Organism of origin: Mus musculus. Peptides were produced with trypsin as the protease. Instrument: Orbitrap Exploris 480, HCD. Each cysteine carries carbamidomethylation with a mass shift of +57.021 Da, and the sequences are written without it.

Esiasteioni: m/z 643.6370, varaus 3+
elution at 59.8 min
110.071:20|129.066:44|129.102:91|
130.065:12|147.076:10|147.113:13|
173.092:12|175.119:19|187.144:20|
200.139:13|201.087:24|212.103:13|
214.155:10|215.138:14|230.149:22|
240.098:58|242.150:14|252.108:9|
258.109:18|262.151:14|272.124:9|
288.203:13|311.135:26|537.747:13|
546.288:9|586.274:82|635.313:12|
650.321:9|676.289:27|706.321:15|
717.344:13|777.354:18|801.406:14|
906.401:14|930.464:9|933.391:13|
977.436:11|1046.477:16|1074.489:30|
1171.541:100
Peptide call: EQAEATKPPAEACEELR
P(correct): 0.99
Other possibilities: none
PTMs: only the fixed ones
Calculated monoisotopic mass: 1927.8946 Da
Intensity explained: 56%
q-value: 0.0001
Source protein: Ankycorbin (Rai14, Q9EP71)
Taxon: Mus musculus
Precursor neutral mass: 1927.889 Da
Annotated peaks: 175.12 -> y1, 288.20 -> y2, 546.29 -> y4, 706.32 -> y5, 777.35 -> y6, 906.40 -> y7, 977.44 -> y8, 1074.49 -> y9, 537.75 -> y9++, 1171.54 -> y10, 586.27 -> y10++, 650.32 -> y11++, 258.11 -> b2, 240.10 -> b2-H2O, 311.14 -> b3-H2O, 173.09 -> int. AT, 201.09 -> int. AE, 230.15 -> int. TK, 272.12 -> int. AEA